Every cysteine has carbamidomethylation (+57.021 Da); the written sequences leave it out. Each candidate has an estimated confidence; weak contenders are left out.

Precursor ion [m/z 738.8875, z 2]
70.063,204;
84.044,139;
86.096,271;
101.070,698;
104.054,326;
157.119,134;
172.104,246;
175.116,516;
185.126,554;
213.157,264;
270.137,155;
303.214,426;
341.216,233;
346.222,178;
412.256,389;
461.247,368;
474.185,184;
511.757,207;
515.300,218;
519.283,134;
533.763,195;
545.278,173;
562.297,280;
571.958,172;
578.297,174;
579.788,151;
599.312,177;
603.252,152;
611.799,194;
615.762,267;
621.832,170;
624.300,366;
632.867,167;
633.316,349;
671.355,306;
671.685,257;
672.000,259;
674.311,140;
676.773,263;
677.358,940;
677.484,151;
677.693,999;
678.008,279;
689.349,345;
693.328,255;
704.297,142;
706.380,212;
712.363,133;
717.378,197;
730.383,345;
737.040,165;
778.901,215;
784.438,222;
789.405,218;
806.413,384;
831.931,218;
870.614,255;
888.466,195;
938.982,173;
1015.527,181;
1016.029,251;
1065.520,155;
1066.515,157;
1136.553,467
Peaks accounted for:
* 175.116 = y_1 +R
* 346.222 = y_2 +K(+43.01)
* 461.247 = y_3 +D
* 562.297 = y_4 +T
* 693.328 = y_5 +M
* 806.413 = y_6 +L
* 1065.520 = y_8 +MQ
* 1136.553 = y_9 +A
* 689.349 = y_11++ +LQ
* 213.157 = b_2 +VL
* 341.216 = b_3 +Q
* 412.256 = b_4 +A
* 671.355 = b_6 +MQ
* 784.438 = b_7 +L
* 545.278 = y_4-NH3
* 789.405 = y_6-NH3
* 624.300 = y_10-NH3++
* 730.383 = p-NH3++
* 84.044 = immonium Q-NH3
* 86.096 = immonium L/I
* 101.070 = immonium Q
* 104.054 = immonium M
* 1066.515 = y_8 iso1
Best candidate: VLQAMQLMTDK(+43.01)R, probability 0.75
Neutral mass: 1475.760 Da

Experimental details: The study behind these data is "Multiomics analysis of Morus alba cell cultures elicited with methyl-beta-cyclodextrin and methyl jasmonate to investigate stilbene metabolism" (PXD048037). Origin (species): Morus alba. Sample details: material: suspension culture cells; extract: total protein, phenol extraction, tryptic digest. The digestion used trypsin. How were the spectra acquired? On 6550 iFunnel Q-TOF LC/MS, using CID.